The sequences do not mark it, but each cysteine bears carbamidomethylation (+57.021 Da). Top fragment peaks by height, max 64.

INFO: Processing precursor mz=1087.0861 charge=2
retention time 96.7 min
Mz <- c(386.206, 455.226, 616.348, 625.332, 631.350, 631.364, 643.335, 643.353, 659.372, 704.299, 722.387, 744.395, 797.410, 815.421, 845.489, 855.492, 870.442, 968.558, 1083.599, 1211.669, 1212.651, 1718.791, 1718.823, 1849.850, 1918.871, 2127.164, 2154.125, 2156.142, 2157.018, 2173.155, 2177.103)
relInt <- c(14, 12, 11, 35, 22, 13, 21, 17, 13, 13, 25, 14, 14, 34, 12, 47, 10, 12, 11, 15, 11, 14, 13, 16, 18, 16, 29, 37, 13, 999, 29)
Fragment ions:
parent 2173.155
y7 855.492
b8-H2O 625.332
b10 815.421
b8 643.335
y10 1211.669
b10-H2O 797.410
b9 744.395
y5 659.372
b6-H2O 455.226
y9 1083.599
Suggested sequence: VGSASAGLTAFQDLPVELIER (90%)
Modifications: none
Molecular formula: C96H157N25O32
Theoretical neutral mass: 2172.1426 Da
Error: +6.9 ppm
Intensity explained: 78%
Bond coverage: 7 of 20
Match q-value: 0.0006
Order not shown by the fragments: V1-L8, D13-L14, P15-V16, E17-R21

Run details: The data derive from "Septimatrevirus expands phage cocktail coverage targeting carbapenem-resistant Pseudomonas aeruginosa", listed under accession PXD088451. Digestion protease: trypsin. Measured on timsTOF HT.